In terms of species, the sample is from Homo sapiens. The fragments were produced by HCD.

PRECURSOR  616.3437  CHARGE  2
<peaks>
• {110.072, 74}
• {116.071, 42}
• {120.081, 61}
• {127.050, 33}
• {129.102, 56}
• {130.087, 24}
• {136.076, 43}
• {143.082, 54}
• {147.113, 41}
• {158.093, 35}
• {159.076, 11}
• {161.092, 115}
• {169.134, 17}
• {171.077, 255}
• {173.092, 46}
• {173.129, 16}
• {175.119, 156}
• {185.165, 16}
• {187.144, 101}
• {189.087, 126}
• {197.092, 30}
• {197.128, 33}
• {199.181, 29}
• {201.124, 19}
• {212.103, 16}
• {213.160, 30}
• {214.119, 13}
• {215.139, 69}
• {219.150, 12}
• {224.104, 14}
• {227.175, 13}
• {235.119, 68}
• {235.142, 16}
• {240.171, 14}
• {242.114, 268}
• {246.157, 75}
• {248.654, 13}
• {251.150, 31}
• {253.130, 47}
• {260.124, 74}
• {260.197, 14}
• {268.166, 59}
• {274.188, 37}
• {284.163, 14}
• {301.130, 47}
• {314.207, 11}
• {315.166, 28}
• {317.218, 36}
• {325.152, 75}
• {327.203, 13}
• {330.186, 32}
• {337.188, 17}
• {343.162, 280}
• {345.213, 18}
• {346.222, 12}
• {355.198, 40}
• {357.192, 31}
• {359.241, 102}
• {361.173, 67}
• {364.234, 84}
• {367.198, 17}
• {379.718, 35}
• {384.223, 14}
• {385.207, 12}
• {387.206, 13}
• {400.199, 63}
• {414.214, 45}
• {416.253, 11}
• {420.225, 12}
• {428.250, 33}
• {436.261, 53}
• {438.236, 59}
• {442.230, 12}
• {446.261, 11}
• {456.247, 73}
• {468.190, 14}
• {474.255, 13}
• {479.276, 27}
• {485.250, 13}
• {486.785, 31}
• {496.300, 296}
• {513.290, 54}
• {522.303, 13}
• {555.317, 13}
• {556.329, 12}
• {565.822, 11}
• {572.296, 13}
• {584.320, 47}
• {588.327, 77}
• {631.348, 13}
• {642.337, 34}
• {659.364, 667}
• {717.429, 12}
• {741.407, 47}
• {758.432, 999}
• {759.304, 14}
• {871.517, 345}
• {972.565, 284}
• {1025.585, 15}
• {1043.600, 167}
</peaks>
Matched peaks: 175.119 = y1, 246.157 = y2, 359.241 = y3, 496.300 = y4, 659.364 = y5, 330.186 = y5^2+, 758.432 = y6, 379.718 = y6^2+, 871.517 = y7, 436.261 = y7^2+, 972.565 = y8, 486.785 = y8^2+, 1043.600 = y9, 522.303 = y9^2+, 565.822 = y10^2+, 189.087 = b2, 260.124 = b3, 361.173 = b4, 474.255 = b5, 158.093 = y1-NH3, 479.276 = y4-NH3, 642.337 = y5-NH3, 741.407 = y6-NH3, 1025.585 = y9-H2O, 171.077 = b2-H2O, 242.114 = b3-H2O, 343.162 = b4-H2O, 456.247 = b5-H2O, 555.317 = b6-H2O, 161.092 = a2, 446.261 = a5, 159.076 = internal SA, 173.092 = internal AT, 185.165 = internal IV-CO, 187.144 = internal TI-CO, 197.128 = internal TI-H2O, 213.160 = internal IV, 215.139 = internal TI, 251.150 = internal HL, 301.130 = internal YH, 314.207 = internal TIV, 400.199 = internal VYH, 414.214 = internal YHL, 485.250 = internal YHLA, 110.072 = immonium H, 136.076 = immonium Y
Assignment: TSATIVYHLAR
Confidence: 99%
PTMs: none
Formula: C55H90N16O16
Mass error: +0.6 ppm
Explained intensity: 77%
Protein match: Regulator of nonsense transcripts 1 (UPF1, Q92900)
Species: Homo sapiens
Precursor neutral mass: 1230.673 Da
Residues whose order the peaks leave open: none